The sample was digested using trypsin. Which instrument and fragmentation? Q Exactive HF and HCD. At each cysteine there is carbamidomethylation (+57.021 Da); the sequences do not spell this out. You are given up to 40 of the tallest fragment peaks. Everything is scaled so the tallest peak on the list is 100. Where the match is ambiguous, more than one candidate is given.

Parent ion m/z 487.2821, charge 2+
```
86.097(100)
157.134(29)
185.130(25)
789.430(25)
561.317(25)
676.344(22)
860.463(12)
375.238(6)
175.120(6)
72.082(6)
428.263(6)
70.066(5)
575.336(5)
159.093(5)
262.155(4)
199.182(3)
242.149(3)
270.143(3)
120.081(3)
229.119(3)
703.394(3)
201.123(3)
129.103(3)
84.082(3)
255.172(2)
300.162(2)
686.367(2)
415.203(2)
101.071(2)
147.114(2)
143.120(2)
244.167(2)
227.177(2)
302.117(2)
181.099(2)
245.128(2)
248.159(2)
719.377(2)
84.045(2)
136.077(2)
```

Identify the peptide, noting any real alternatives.
LALDWISR, 99%

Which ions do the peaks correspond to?
86.097: imm L/I
157.134: a2
185.130: b2
789.430: y6
561.317: y4
676.344: y5
860.463: y7
375.238: y3
175.120: y1
159.093: imm W
262.155: y2
229.119: internal-LD
201.123: internal-IS
415.203: internal-LDW
302.117: internal-DW
245.128: y2-NH3

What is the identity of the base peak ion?
m/z 86.097 is labelled imm L/I, which refers to the immonium ion of leucine or isoleucine.

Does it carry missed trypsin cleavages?
None present.